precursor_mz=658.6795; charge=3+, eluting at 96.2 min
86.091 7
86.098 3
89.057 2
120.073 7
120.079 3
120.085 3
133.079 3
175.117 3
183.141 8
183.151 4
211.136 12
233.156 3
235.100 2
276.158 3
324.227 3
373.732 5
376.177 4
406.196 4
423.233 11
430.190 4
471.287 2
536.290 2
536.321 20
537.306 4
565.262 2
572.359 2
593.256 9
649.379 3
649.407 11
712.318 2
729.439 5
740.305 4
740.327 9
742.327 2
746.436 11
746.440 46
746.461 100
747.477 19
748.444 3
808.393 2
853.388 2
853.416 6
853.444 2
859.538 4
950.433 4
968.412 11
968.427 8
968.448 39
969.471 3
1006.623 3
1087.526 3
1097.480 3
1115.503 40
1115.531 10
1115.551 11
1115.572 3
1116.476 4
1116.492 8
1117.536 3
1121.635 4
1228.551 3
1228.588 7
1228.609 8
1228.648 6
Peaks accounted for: 86.10 Imm-L/I, 120.08 Imm-F, 175.12 y1, 324.23 int. IPI, 373.73 y6++, 423.23 y3, 430.19 b4, 536.32 y4, 565.26 a5, 593.26 b5, 649.41 y5, 729.44 y6-NH3, 740.33 b6, 746.46 y6, 853.42 b7, 859.54 y7, 950.43 b8-H2O, 968.43 b8, 1006.62 y8, 1097.48 b9-H2O, 1115.50 b9, 1121.64 y9, 1228.59 b10
ID: KGEDYFLDFIPIIFTR, probability 0.99
Precursor error: -6.7 ppm; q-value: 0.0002; Residues whose order the peaks leave open: K1-D4, F14-T15

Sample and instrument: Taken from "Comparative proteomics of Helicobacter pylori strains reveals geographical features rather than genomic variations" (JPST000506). The sample: organism: Helicobacter pylori. Proteins were cut into peptides with trypsin.